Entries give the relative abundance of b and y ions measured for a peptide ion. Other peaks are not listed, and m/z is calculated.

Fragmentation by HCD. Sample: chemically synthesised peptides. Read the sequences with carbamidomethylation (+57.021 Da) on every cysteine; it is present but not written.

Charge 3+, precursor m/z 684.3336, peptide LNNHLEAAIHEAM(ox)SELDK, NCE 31
[147.113,1000] <y1>
[228.134,195] <b2>
[262.140,597] <y2>
[375.224,250] <y3>
[479.236,214] <b4>
[538.240,986] <y9(2+)>
[557.294,176] <b10(2+)>
[592.320,207] <b5>
[621.815,535] <b11(2+)>
[657.333,782] <b12(2+)>
[786.882,598] <y14(2+)>
[792.400,326] <b7>
[855.412,300] <y15(2+)>
[863.437,836] <b8>
[912.433,302] <y16(2+)>
[938.414,754] <y8>
[952.944,326] <b17(2+)>
[976.521,691] <b9>
[1075.472,293] <y9>

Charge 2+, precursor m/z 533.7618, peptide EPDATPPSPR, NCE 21
[227.103,5] <b2>
[272.172,33] <y2>
[277.158,86] <y5(2+)>
[327.682,12] <y6(2+)>
[359.204,12] <y3>
[413.167,7] <b4>
[420.714,5] <y8(2+)>
[456.257,37] <y4>
[469.241,21] <y9(2+)>
[514.214,39] <b5>
[553.309,1000] <y5>
[654.357,110] <y6>
[725.394,12] <y7>
[840.421,25] <y8>

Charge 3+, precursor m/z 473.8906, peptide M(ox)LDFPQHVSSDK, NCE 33
[147.113,358] <y1>
[175.090,21] <y3(2+)>
[261.127,159] <b2>
[262.140,123] <y2>
[336.669,185] <y6(2+)>
[349.172,135] <y3>
[376.154,106] <b3>
[400.698,35] <y7(2+)>
[436.204,614] <y4>
[449.225,1000] <y8(2+)>
[522.759,255] <y9(2+)>
[535.272,438] <y5>
[580.273,105] <y10(2+)>
[620.275,12] <b5>
[636.815,46] <y11(2+)>
[672.331,471] <y6>
[748.333,46] <b6>
[800.390,103] <y7>
[897.442,385] <y8>
[1044.511,29] <y9>

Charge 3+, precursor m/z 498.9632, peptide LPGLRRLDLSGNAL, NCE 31
[132.102,298] <y1>
[203.139,75] <y2>
[211.144,9] <b2>
[268.166,4] <b3>
[347.230,7] <b6(2+)>
[461.285,92] <b8(2+)>
[517.827,16] <b9(2+)>
[537.351,4] <b5>
[561.343,35] <b10(2+)>
[589.854,152] <b11(2+)>
[642.873,9] <y12(2+)>
[646.875,1000] <b12(2+)>
[682.394,519] <b13(2+)>
[691.399,40] <y13(2+)>

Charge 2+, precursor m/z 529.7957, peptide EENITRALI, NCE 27
[132.102,246] <y1>
[245.186,101] <y2>
[259.092,174] <b2>
[316.223,10] <y3>
[343.732,12] <y6(2+)>
[372.188,26] <b6(2+)>
[373.135,131] <b3>
[400.753,21] <y7(2+)>
[407.706,125] <b7(2+)>
[464.248,52] <b8(2+)>
[465.274,7] <y8(2+)>
[472.324,144] <y4>
[486.219,31] <b4>
[573.372,1000] <y5>
[587.267,8] <b5>
[686.456,213] <y6>
[743.368,40] <b6>
[800.499,490] <y7>
[814.405,222] <b7>
[927.489,144] <b8>
[929.541,17] <y8>

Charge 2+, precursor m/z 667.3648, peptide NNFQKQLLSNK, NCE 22
[147.113,203] <y1>
[229.093,639] <b2>
[261.156,367] <y2>
[348.188,1000] <y3>
[376.162,389] <b3>
[437.233,26] <b7(2+)>
[461.272,397] <y4>
[493.775,23] <b8(2+)>
[504.220,191] <b4>
[537.291,24] <b9(2+)>
[553.322,590] <y9(2+)>
[574.356,243] <y5>
[610.343,401] <y10(2+)>
[632.315,78] <b5>
[702.414,389] <y6>
[760.374,131] <b6>
[830.509,290] <y7>
[873.458,217] <b7>
[958.568,326] <y8>
[986.542,340] <b8>
[1073.574,132] <b9>
[1105.636,223] <y9>
[1187.617,93] <b10>

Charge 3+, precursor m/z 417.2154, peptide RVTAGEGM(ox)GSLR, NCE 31
[175.119,173] <y1>
[179.116,6] <b3(2+)>
[188.121,7] <y3(2+)>
[214.634,5] <b4(2+)>
[243.145,18] <b5(2+)>
[256.177,38] <b2>
[288.203,88] <y2>
[290.150,46] <y5(2+)>
[307.666,53] <b6(2+)>
[318.660,25] <y6(2+)>
[336.177,27] <b7(2+)>
[357.224,128] <b3>
[375.235,115] <y3>
[428.262,240] <b4>
[432.257,1000] <y4>
[485.283,503] <b5>
[538.264,5] <b11(2+)>
[579.292,83] <y5>
[614.326,275] <b6>
[636.313,111] <y6>
[671.347,473] <b7>
[765.356,10] <y7>
[822.377,8] <y8>

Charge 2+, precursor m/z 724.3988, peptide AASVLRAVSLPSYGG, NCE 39
[133.061,125] <y2>
[143.081,143] <b2>
[230.114,100] <b3>
[296.124,557] <y3>
[329.182,96] <b4>
[383.156,131] <y4>
[428.256,33] <b9(2+)>
[442.266,55] <b5>
[480.209,660] <y5>
[593.293,33] <y6>
[598.367,318] <b6>
[669.404,184] <b7>
[768.473,259] <b8>
[855.505,843] <b9>
[968.589,1000] <b10>
[1006.532,40] <y10>
[1119.616,65] <y11>
[1152.674,334] <b12>
[1305.716,27] <y13>

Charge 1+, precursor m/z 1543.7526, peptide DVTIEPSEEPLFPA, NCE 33
[187.108,949] <y2>
[215.103,155] <b2>
[316.150,659] <b3>
[334.176,791] <y3>
[429.234,439] <b4>
[544.313,1000] <y5>
[558.277,492] <b5>
[673.356,176] <y6>
[742.362,30] <b7>
[802.398,51] <y7>
[871.404,144] <b8>
[986.483,222] <y9>
[1000.447,265] <b9>
[1097.500,79] <b10>
[1115.526,60] <y10>
[1210.584,74] <b11>
[1228.610,23] <y11>
[1357.652,53] <b12>

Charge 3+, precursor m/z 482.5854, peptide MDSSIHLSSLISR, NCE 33
[175.119,100] <y1>
[247.075,182] <b2>
[262.151,93] <y2>
[334.107,17] <b3>
[336.145,22] <b6(2+)>
[375.235,118] <y3>
[421.139,5] <b4>
[456.767,782] <y8(2+)>
[488.319,70] <y4>
[513.309,81] <y9(2+)>
[556.825,77] <y10(2+)>
[575.351,227] <y5>
[600.341,354] <y11(2+)>
[657.854,586] <y12(2+)>
[662.383,1000] <y6>
[671.282,18] <b6>
[775.467,783] <y7>
[912.526,486] <y8>
[958.430,6] <b9>
[1025.610,31] <y9>
[1112.642,11] <y10>

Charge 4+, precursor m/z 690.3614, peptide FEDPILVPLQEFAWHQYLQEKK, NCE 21
[147.113,16] <y1>
[275.208,20] <y2>
[277.118,68] <b2>
[392.145,70] <b3>
[489.198,11] <b4>
[602.282,109] <b5>
[649.004,1000] <y15(3+)>
[665.849,15] <y10(2+)>
[682.027,99] <y16(3+)>
[715.366,488] <b6>
[739.383,62] <y11(2+)>
[789.767,61] <y19(3+)>
[803.904,114] <y12(2+)>
[814.435,310] <b7>
[828.109,23] <y20(3+)>
[867.934,192] <y13(2+)>
[924.476,78] <y14(2+)>
[973.002,908] <y15(2+)>
[1022.536,75] <y16(2+)>
[1079.078,51] <y17(2+)>